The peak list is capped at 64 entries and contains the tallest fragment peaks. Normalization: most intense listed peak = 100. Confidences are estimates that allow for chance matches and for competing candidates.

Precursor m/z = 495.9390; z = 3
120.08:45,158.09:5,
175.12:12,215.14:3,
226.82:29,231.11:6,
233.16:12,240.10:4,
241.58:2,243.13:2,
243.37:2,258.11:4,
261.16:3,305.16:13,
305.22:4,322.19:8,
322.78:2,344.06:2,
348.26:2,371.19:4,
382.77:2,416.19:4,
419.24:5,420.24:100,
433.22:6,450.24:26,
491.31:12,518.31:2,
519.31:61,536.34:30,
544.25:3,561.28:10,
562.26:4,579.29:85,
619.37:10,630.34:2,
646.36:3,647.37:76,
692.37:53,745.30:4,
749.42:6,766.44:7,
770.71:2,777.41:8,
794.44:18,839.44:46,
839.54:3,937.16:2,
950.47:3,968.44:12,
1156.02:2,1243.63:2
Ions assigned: 175.12 [y1] | 322.19 [y2] | 450.24 [y3] | 579.29 [y4] | 692.37 [y5] | 839.44 [y6] | 420.24 [b1] | 519.31 [b2] | 647.37 [b3] | 794.44 [b4] | 158.09 [y1-NH3] | 305.16 [y2-NH3] | 433.22 [y3-NH3] | 561.28 [y4-H2O] | 562.26 [y4-NH3] | 950.47 [y7-NH3] | 630.34 [b3-NH3] | 777.41 [b4-NH3] | 491.31 [a2] | 619.37 [a3] | 766.44 [a4] | 215.14 [internal IE-CO] | 233.16 [internal FI-CO] | 240.10 [internal EQ-H2O] | 243.13 [internal IE] | 258.11 [internal EQ] | 261.16 [internal FI] | 371.19 [internal IEQ] | 120.08 [imm F] | 305.22 [cleaved tag]
Top candidate: (tmtpro)-DVQFIEQFR
Estimated probability: 99%
Other candidates: none
Monoisotopic mass: 1484.7948 Da
Matched intensity: 83%
Neutral mass: 1484.795 Da
Stretches of unproven order: none

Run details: Protease: trypsin. Instrument of acquisition: Orbitrap Fusion Lumos.